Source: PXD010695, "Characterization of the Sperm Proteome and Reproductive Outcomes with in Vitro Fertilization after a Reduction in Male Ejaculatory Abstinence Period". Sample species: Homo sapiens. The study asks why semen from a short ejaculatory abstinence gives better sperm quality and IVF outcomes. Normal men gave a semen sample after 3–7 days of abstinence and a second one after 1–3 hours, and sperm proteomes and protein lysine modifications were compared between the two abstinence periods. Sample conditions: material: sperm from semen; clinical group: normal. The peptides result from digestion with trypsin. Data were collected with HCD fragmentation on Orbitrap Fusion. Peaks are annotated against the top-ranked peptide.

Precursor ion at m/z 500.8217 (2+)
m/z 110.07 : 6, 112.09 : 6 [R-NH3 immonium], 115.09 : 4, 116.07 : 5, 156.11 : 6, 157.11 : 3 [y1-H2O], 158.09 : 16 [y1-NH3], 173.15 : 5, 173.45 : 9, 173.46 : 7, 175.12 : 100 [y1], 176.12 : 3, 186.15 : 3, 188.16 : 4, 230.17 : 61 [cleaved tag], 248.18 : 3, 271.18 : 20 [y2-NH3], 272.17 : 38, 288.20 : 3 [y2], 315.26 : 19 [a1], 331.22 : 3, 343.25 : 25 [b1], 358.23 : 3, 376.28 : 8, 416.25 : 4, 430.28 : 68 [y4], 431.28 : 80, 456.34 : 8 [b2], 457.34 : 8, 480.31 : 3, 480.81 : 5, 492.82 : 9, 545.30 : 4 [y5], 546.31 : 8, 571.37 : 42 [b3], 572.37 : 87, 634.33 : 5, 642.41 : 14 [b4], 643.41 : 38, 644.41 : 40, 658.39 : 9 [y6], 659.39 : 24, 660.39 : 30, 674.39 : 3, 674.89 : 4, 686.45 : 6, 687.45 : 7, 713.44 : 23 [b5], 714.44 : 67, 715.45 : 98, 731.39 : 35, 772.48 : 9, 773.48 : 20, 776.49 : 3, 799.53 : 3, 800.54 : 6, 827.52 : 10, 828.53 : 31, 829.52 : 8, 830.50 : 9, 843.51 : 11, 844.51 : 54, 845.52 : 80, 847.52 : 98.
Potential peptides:
* (tmt)-IIDAALR, probability 0.99
Formula: C42[13C]4H82N11[15N]O12; Monoisotopic mass: 999.6280 Da; Share of listed intensity explained: 29%; Bond coverage: 6 of 6; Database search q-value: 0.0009; From protein: Cytochrome c oxidase subunit 5A, mitochondrial (COX5A, P20674); Position in protein: 88-94; Measured neutral mass: 999.629 Da